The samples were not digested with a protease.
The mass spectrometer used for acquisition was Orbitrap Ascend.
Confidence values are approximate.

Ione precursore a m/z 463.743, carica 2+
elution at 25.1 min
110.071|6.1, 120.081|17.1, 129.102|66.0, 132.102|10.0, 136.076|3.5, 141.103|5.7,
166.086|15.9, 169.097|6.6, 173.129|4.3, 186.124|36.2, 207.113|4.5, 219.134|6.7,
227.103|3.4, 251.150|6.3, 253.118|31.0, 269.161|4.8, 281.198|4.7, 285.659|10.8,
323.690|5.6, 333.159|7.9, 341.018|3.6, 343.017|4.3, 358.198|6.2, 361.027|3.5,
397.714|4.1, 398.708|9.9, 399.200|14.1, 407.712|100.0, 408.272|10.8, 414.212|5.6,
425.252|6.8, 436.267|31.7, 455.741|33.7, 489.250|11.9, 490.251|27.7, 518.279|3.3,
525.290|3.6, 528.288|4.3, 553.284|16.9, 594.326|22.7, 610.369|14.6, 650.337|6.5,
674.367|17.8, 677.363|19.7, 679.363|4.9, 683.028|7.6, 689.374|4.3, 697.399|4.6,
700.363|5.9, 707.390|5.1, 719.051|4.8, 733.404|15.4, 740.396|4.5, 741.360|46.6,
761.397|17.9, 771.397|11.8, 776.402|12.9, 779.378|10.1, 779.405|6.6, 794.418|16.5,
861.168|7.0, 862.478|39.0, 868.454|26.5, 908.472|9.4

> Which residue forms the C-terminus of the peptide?
F, phenylalanine.

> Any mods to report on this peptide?
Yes, namely oxidation on M3.

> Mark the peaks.
y1 +F: 166.09
y2 +S: 253.12
y6: 594.33
y7 +M[+15.9949]: 741.36
b2 +GK: 186.12
b3 +M[+15.9949]: 333.16
b5 +GK: 518.28
b7 +GV: 674.37
b8 +S: 761.40
y7-CH4SO: 677.36
b2-NH3: 169.10
b3-CH4SO: 269.16
b7-CH4SO: 610.37
b8-CH4SO: 697.40
a8: 733.40
Imm-F: 120.08

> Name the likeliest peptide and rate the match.
GKM[+15.9949]GKGVSF
Match probability: 0.99
Apparently also in the isolation window: GKLHPSSSL, 2+, precursor 463.26. Ions: y1 132.10, y2 219.13, b4 436.27, y5 490.25, y7 740.40, b8 794.42